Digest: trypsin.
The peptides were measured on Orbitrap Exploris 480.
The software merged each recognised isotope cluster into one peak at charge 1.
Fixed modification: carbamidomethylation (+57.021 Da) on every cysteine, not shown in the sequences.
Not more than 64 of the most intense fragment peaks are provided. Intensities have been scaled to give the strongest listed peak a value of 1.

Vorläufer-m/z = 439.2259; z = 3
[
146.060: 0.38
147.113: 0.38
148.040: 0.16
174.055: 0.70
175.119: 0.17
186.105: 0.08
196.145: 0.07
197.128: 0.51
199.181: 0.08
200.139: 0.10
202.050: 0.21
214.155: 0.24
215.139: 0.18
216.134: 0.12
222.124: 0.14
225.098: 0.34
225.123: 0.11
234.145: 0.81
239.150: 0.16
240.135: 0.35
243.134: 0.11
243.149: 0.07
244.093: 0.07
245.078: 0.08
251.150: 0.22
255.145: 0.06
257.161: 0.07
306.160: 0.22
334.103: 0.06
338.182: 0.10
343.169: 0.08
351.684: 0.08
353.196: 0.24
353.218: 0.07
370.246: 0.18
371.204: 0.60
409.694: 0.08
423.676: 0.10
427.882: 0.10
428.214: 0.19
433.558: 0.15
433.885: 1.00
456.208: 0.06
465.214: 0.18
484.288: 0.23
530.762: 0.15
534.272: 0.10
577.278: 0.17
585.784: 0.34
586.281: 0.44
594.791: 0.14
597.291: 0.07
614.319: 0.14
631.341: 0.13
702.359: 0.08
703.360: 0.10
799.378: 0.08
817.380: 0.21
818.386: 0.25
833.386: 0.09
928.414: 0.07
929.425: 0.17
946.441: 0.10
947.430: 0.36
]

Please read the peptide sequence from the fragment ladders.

The neutral mass calculated from the precursor m/z 439.2259 and charge 3+ is 1314.656 Da.

The y-ion series, read from the C-terminus, with a start of 19.018 (water plus a proton):
y1 147.113: +128.095 = K
y2 234.145: +87.032 = S
y3 371.204: +137.059 = H
y4 484.288: +113.084 = L/I
y? 702.359: +218.071 = a gap consistent with A + M(+15.99), or M + S
y? 817.380: +115.021 = D
Whole peptide (MH+) minus the last y ion: 498.28 = an open gap

b ladder from the N-terminus, baseline proton = 1.007:
b2 257.161: +256.154 = a gap consistent with K + Q
b3 370.246: +113.085 = L/I
b5 614.319: +244.073 = a gap consistent with D + E, or M(+15.99) + P

Between the cleavages of b 370.246 and y 817.380, by the precursor mass: 129.04 = E

These singly charged ions give only part of the sequence: [256.154 Da]LED[218.071 Da]LHSK. Any L could be I.

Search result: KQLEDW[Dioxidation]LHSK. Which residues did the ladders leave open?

KQ weighs 256.154, for the gap of 256.154.
W[Dioxidation] weighs 218.069, for the gap of 218.071.
Its calculated mass is 1314.657 Da, and the precursor gives 1314.656.

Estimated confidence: 90%
Assigned peaks:
y1 +K: 147.113
y2 +S: 234.145
y3 +H: 371.204
y3++: 186.105
y4 +L: 484.288
y5 +W[Dioxidation]: 702.359
y5++: 351.684
y6 +D: 817.380
b2 +KQ: 257.161
b3 +L: 370.246
b5 +ED: 614.319
y2-H2O: 216.134
y3-H2O: 353.196
y5-NH3++: 343.169
y6-H2O: 799.378
y7-H2O: 928.414
b2-H2O: 239.150
b2-NH3: 240.135
b3-NH3: 353.218
b5-NH3: 597.291
int. LHS: 338.182